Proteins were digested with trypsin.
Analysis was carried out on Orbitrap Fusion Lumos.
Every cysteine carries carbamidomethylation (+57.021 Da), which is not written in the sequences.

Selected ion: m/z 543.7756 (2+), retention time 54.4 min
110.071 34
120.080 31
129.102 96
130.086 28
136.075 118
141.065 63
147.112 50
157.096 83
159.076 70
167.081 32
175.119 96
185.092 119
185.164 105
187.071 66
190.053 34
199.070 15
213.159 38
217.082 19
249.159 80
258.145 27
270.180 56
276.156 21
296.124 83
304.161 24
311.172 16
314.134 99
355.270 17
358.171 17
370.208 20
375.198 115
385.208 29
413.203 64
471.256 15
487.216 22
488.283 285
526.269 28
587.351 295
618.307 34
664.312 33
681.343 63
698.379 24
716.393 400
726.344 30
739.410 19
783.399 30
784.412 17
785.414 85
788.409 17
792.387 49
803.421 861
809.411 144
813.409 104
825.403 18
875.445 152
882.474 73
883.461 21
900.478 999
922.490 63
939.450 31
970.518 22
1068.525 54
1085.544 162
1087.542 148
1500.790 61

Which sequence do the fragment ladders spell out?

Precursor neutral mass is 1085.537 Da (m/z 543.7756, charge state 2+).

Reading from the C-terminal end, the y series starts at water plus a proton (19.018):
y1 175.119: +156.101 = R
y2 304.161: +129.042 = E
y3 375.198: +71.037 = A
y4 488.283: +113.085 = L/I
y5 587.351: +99.068 = V
y6 716.393: +129.042 = E
y7 803.421: +87.028 = S
y8 900.478: +97.057 = P
From: last y ion; to: whole peptide (MH+); difference: 186.07 = perhaps W, or A + D, or E + G (order unknown)

Sequence with mass gaps: {186.07}PSEVLAER. Any L could be I.

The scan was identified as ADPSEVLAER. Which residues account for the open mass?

186.07: AD, 186.064 by calculation
Calculated mass 1085.535 Da; observed 1085.537 Da.

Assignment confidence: near certain, 99%
Peak assignments:
157.096 internal-PS-28
159.076 a2
167.081 internal-PS-18
175.119 y1
185.092 internal-PS
185.164 internal-VL-28
187.071 b2
199.070 internal-SE-18
213.159 internal-VL
217.082 internal-SE
296.124 internal-PSE-18
304.161 y2
314.134 internal-PSE
358.171 y3-17
375.198 y3
413.203 internal-PSEV
471.256 y4-17
488.283 y4
587.351 y5
698.379 y6-18
716.393 y6
785.414 y7-18
803.421 y7
882.474 y8-18
900.478 y8